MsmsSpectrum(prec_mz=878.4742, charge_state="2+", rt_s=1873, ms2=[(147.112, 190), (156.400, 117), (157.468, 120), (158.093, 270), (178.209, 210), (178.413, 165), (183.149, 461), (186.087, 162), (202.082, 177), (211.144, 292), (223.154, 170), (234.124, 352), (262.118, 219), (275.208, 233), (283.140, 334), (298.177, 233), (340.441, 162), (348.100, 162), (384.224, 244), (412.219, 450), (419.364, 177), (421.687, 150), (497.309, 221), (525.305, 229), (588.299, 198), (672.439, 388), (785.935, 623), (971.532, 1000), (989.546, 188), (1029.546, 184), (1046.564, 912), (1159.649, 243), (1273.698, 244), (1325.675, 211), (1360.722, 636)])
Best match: NAPLSNLGW[Oxidation]DNGLLKK
Est. probability: 75%
Other candidates: none found
Interpreted peaks: 147.112: y1, 158.093: a2, 183.149: internal PL-CO, 186.087: b2, 202.082: internal SN, 211.144: internal PL, 275.208: y2, 283.140: b3, 298.177: internal PLS, 412.219: internal PLSN, 525.305: internal PLSNL, 672.439: y6, 785.935: y14++, 971.532: y8-H2O, 989.546: y8, 1029.546: y9-NH3, 1046.564: y9, 1159.649: y10, 1273.698: y11, 1360.722: y12

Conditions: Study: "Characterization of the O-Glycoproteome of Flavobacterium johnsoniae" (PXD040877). The sample was sourced from Flavobacterium johnsoniae UW101. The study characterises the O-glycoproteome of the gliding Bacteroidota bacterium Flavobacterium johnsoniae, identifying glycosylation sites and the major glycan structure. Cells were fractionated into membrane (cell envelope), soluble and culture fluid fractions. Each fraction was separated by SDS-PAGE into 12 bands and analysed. Sample details: strain: UW101; extract: SDS-PAGE gel bands, trypsin digest. Proteins were proteolysed with trypsin. The spectra were recorded on Orbitrap Fusion Lumos.